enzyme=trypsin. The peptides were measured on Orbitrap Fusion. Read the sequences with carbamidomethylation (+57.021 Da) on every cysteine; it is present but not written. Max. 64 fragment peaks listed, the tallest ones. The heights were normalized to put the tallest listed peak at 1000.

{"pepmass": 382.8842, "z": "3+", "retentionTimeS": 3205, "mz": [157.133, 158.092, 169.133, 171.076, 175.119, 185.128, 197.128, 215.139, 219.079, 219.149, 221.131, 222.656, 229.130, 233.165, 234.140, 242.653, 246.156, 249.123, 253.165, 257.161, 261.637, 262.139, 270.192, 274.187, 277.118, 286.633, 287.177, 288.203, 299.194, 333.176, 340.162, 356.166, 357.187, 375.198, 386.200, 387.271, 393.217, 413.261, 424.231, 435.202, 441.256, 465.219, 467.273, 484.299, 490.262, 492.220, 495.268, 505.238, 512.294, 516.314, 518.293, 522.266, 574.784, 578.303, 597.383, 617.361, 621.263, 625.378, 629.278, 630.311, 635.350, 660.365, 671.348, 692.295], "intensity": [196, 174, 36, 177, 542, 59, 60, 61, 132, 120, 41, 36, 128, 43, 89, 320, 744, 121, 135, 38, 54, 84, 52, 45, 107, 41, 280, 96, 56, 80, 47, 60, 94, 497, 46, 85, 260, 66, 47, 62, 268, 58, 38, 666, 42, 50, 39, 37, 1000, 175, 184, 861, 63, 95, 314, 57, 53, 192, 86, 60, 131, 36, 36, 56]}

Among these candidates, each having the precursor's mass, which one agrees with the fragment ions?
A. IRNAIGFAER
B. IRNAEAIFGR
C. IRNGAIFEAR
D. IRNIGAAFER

C = IRNGAIFEAR. The matched b and y ions number 6 for A, 2 for B, 11 for C and 5 for D.

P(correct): 99%
Matched peaks: {"512.294": "b5", "522.266": "y4", "246.156": "y2", "484.299": "a5", "175.119": "y1", "375.198": "y3", "597.383": "a6", "441.256": "b4", "157.133": "int(AI-CO)", "625.378": "b6", "158.092": "y1-NH3", "253.165": "b2-NH3", "635.350": "y5", "229.130": "y2-NH3", "249.123": "int(FE-CO)", "277.118": "int(FE)", "357.187": "y3-H2O", "413.261": "a4", "185.128": "int(AI)", "261.637": "y4++", "270.192": "b2", "424.231": "b4-NH3", "221.131": "b4++", "495.268": "b5-NH3", "505.238": "y4-NH3"}